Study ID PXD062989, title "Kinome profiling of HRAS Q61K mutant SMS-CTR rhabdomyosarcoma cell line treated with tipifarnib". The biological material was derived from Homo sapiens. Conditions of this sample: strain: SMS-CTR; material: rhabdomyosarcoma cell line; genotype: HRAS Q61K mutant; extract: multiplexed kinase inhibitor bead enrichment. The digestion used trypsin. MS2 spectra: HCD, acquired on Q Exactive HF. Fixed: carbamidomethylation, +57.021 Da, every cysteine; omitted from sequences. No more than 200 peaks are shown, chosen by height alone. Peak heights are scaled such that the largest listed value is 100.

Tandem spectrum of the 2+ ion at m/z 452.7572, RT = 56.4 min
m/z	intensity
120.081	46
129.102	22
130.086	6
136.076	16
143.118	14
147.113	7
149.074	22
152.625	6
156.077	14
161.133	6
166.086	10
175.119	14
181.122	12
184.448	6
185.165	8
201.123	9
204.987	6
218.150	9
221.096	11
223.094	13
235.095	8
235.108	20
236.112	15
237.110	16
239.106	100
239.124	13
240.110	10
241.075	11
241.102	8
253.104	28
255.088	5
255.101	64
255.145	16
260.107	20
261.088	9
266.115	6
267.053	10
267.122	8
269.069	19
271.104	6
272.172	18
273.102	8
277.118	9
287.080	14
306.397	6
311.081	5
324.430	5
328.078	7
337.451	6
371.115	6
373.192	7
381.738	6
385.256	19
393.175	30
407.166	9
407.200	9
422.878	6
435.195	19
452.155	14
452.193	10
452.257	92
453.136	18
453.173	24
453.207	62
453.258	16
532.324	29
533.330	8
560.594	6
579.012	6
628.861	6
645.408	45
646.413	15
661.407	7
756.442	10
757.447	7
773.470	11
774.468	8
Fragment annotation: 120.081 = F immonium | 645.408 = y5 | 532.324 = y4 | 260.107 = b2 | 385.256 = y3 | 272.172 = y2 | 255.145 = y2-NH3 | 646.413 = y5 isotope | 175.119 = y1 | 773.470 = y6 | 756.442 = y6-NH3 | 774.468 = y6 isotope | 533.330 = y4 isotope | 757.447 = y6-NH3 isotope | 373.192 = b3
Match: MQIFLPR, probability 0.99
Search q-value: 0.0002 | Protein: Importin-8 (IPO8, O15397) | Precursor neutral mass: 903.500 Da | Peptide ends: one end was not made by the enzyme